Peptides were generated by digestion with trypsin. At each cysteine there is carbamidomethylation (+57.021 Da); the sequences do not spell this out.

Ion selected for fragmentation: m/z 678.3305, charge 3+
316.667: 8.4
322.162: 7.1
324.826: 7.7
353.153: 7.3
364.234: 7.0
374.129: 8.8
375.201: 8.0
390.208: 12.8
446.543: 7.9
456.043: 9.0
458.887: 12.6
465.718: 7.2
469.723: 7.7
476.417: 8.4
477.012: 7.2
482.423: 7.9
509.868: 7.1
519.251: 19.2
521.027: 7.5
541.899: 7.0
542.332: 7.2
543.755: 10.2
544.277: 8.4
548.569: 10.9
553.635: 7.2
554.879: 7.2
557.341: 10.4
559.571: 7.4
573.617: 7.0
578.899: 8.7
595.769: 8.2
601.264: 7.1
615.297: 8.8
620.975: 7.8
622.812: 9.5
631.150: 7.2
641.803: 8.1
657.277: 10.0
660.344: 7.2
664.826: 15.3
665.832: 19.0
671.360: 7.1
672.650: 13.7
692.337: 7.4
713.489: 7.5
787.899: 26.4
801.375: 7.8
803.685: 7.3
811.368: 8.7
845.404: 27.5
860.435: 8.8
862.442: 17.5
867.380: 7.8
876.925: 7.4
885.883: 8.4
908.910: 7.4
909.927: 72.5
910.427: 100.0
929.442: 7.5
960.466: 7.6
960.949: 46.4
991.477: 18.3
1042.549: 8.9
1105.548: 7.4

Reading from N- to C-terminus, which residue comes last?
R, arginine.

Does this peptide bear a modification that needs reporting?
No, none.

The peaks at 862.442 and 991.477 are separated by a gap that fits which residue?
The spacing comes out at 129.035. That corresponds to glutamate (E), residue mass 129.043.

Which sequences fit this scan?
LTEDFVSHLETELEQSR
Probability correct: 0.99

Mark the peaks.
y(5)++ at 316.667, y(3) at 390.208, y(4) at 519.251, y(9)-NH3++ at 544.277, y(11)++ at 664.826, precursor-NH3+++ at 672.650, b(12)-H2O++ at 692.337, y(13)++ at 787.899, y(14)++ at 845.404, y(7) at 862.442, y(15)++ at 909.927, y(15)++ iso1 at 910.427, b(8) at 929.442, y(16)++ at 960.466, y(8) at 991.477

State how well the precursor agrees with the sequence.
The calculated value is m/z 678.3322, and the resulting error is -2.6 ppm.